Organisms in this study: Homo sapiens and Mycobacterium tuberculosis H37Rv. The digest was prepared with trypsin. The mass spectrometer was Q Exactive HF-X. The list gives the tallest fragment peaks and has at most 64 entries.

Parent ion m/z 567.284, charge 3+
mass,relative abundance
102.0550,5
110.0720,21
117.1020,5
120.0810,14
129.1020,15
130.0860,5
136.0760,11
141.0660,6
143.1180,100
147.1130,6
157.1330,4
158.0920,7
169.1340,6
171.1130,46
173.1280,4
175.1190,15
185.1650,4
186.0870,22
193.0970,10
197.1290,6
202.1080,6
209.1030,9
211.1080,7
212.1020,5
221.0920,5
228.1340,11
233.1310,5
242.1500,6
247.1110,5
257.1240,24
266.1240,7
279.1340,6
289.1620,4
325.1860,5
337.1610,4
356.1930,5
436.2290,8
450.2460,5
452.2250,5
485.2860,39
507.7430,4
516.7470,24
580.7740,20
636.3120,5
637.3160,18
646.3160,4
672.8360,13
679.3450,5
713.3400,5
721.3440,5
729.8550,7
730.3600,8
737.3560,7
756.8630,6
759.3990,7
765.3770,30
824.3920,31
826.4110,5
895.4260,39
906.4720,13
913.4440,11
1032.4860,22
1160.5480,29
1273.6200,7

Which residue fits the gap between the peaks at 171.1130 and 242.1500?
Measured gap 71.0370 versus residue mass 71.0371: a match to alanine (A).

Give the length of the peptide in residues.
The peptide is 17 residues long.

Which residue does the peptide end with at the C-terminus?
Arginine (R)

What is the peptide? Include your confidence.
- AVANAIGAHASTAEFNR (0.90)

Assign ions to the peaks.
102.0550 immonium E | 110.0720 immonium H | 120.0810 immonium F | 143.1180 a2 | 158.0920 y1-NH3 | 171.1130 b2 | 175.1190 y1 | 186.0870 int. AN | 209.1030 int. AH | 242.1500 b3 | 257.1240 int. ANA | 266.1240 int. GAH | 289.1620 y2 | 337.1610 int. GAHA | 356.1930 b4 | 436.2290 y3 | 507.7430 y9-H2O++ | 516.7470 y9++ | 580.7740 y11++ | 636.3120 y5 | 637.3160 y12++ | 672.8360 y13++ | 721.3440 y14-NH3++ | 729.8550 y14++ | 730.3600 y14++ 13C | 737.3560 y6 | 756.8630 y15-NH3++ | 765.3770 y15++ | 824.3920 y7 | 895.4260 y8 | 1032.4860 y9 | 1160.5480 y11 | 1273.6200 y12

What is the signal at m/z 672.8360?
The peak at m/z 672.8360 comes from y13++, that is, the last 13 residues (AIGAHASTAEFNR), charge 2+.

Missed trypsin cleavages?
None present.